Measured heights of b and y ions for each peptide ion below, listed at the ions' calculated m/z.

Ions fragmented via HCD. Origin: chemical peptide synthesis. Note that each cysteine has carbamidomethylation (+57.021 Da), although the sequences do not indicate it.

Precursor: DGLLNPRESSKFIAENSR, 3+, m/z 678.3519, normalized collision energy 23
(175.119 132) (y1); (286.140 698) (b3);
(376.194 122) (y3); (399.224 266) (b4);
(418.717 203) (y7^2+); (482.764 103) (y8^2+);
(505.237 292) (y4); (513.267 186) (b5);
(526.280 84) (y9^2+); (569.796 264) (y10^2+);
(576.274 871) (y5); (599.315 371) (b11^2+);
(634.318 94) (y11^2+); (672.849 1000) (b12^2+);
(689.358 801) (y6); (729.391 349) (b13^2+);
(760.894 560) (y13^2+); (817.916 692) (y14^2+);
(836.426 581) (y7); (874.458 612) (y15^2+);
(895.463 141) (b8); (1197.622 158) (b11)

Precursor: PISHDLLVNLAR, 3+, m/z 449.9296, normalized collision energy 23
(175.119 41) (y1); (211.144 29) (b2);
(218.121 33) (b4^2+); (237.145 42) (y4^2+);
(246.156 124) (y2); (275.635 289) (b5^2+);
(286.679 145) (y5^2+); (332.177 786) (b6^2+);
(343.221 45) (y6^2+); (359.240 165) (y3);
(388.719 511) (b7^2+); (399.763 14) (y7^2+);
(435.235 34) (b4); (438.253 150) (b8^2+);
(473.283 1000) (y4); (495.274 95) (b9^2+);
(525.806 24) (y9^2+); (550.262 188) (b5);
(551.816 25) (b10^2+); (569.322 146) (y10^2+);
(572.352 703) (y5); (625.864 114) (y11^2+);
(663.346 313) (b6); (685.436 271) (y6);
(776.430 362) (b7); (798.520 36) (y7);
(875.499 44) (b8); (913.547 18) (y8);
(989.541 15) (b9)

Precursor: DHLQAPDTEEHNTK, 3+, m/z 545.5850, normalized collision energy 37
(147.113 75) (y1); (247.622 19) (b4^2+);
(248.160 66) (y2); (250.135 34) (y4^2+);
(253.093 1000) (b2); (283.140 10) (b5^2+);
(314.656 8) (y5^2+); (362.203 173) (y3);
(366.177 402) (b3); (429.701 50) (y7^2+);
(439.704 10) (b8^2+); (487.215 10) (y8^2+);
(494.236 344) (b4); (499.262 201) (y4);
(535.741 142) (y9^2+); (565.273 410) (b5);
(571.260 26) (y10^2+); (628.305 160) (y5);
(662.326 11) (b6); (694.297 12) (b12^2+);
(757.348 113) (y6); (777.353 48) (b7);
(858.395 140) (y7); (878.400 17) (b8);
(973.422 127) (y8); (1007.443 6) (b9);
(1070.475 128) (y9); (1136.485 14) (b10);
(1141.512 41) (y10)

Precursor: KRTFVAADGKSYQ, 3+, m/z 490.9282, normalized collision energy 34
(143.105 9) (b2^2+); (147.076 923) (y1);
(193.629 12) (b3^2+); (267.163 265) (b4^2+);
(285.203 81) (b2); (310.140 250) (y2);
(316.698 336) (b5^2+); (349.161 14) (y6^2+);
(352.216 233) (b6^2+); (384.680 43) (y7^2+);
(386.251 83) (b3); (387.735 76) (b7^2+);
(397.172 110) (y3); (420.198 21) (y8^2+);
(445.248 115) (b8^2+); (473.759 19) (b9^2+);
(525.267 171) (y4); (533.319 545) (b4);
(537.806 82) (b10^2+); (581.322 189) (b11^2+);
(582.288 808) (y5); (632.388 649) (b5);
(662.854 57) (b12^2+); (671.841 18) (y12^2+);
(697.315 1000) (y6); (703.425 614) (b6);
(768.352 646) (y7); (774.462 110) (b7);
(839.389 338) (y8); (889.489 100) (b8);
(938.458 10) (y9); (946.510 89) (b9);
(1074.605 11) (b10)

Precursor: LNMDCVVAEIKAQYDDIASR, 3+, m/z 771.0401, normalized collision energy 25
(175.119 35) (y1); (228.134 835) (b2);
(333.188 35) (y3); (359.175 104) (b3);
(446.272 86) (y4); (474.202 145) (b4);
(484.228 27) (y8^2+); (561.299 82) (y5);
(583.794 190) (y10^2+); (634.232 42) (b5);
(640.336 213) (y11^2+); (676.326 64) (y6);
(704.857 200) (y12^2+); (740.376 648) (y13^2+);
(789.910 842) (y14^2+); (832.369 38) (b7);
(839.444 379) (y15^2+); (919.459 542) (y16^2+);
(967.448 81) (y8); (976.973 755) (y17^2+);
(1032.449 27) (b9); (1038.485 142) (y9);
(1042.493 1000) (y18^2+); (1099.514 253) (y19^2+);
(1166.580 57) (y10)

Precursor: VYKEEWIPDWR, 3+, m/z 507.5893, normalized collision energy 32
(175.119 54) (y1); (263.139 31) (b2);
(287.143 386) (y4^2+); (343.685 7) (y5^2+);
(361.198 1000) (y2); (391.234 13) (b3);
(418.203 30) (b6^2+); (474.745 11) (b7^2+);
(476.225 114) (y3); (520.277 27) (b4);
(573.278 958) (y4); (629.814 8) (y9^2+);
(649.319 45) (b5); (686.362 63) (y5);
(835.398 236) (b6); (872.441 10) (y6);
(948.483 24) (b7); (1001.484 9) (y7);
(1130.526 15) (y8)

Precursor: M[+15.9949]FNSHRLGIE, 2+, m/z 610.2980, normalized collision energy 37
(148.060 236) (y1); (295.111 273) (b2);
(362.709 31) (y6^2+); (395.177 136) (b6^2+);
(406.225 113) (y7^2+); (463.246 153) (y8^2+);
(480.229 145) (b8^2+); (536.771 56) (b9^2+);
(536.780 56) (y9^2+); (587.351 288) (y5);
(724.410 359) (y6); (811.442 587) (y7);
(925.485 1000) (y8); (1072.536 217) (b9);
(1072.553 217) (y9)

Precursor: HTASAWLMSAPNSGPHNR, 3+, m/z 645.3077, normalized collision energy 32
(175.119 53) (y1); (239.114 84) (b2);
(262.140 13) (y4^2+); (289.162 48) (y2);
(290.651 17) (y5^2+); (310.151 17) (b3);
(327.653 78) (b6^2+); (334.167 22) (y6^2+);
(384.195 112) (b7^2+); (391.189 26) (y7^2+);
(397.183 14) (b4); (426.221 21) (y3);
(439.715 490) (y8^2+); (449.716 20) (b8^2+);
(468.220 124) (b5); (475.234 71) (y9^2+);
(493.232 26) (b9^2+); (518.750 15) (y10^2+);
(523.274 96) (y4); (580.295 102) (y5);
(584.270 22) (y11^2+); (640.812 11) (y12^2+);
(654.299 508) (b6); (667.327 174) (y6);
(754.851 19) (b15^2+); (767.383 438) (b7);
(769.370 15) (y14^2+); (781.370 158) (y7);
(848.405 14) (y16^2+); (878.423 1000) (y8);
(880.402 65) (b17^2+); (898.424 64) (b8);
(949.460 141) (y9); (985.456 36) (b9);
(1036.492 296) (y10); (1056.493 51) (b10);
(1167.532 132) (y11); (1280.616 24) (y12)

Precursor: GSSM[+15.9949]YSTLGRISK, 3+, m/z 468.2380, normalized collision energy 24
(145.061 170) (b2); (147.113 68) (y1);
(232.093 18) (b3); (234.145 24) (y2);
(337.221 36) (y6^2+); (347.229 12) (y3);
(379.128 16) (b4); (387.745 93) (y7^2+);
(431.261 312) (y8^2+); (512.793 783) (y9^2+);
(560.352 133) (y5); (586.311 486) (y10^2+);
(629.827 1000) (y11^2+); (673.343 17) (y12^2+);
(673.436 61) (y6); (774.483 61) (y7);
(861.515 55) (y8); (1024.579 35) (y9)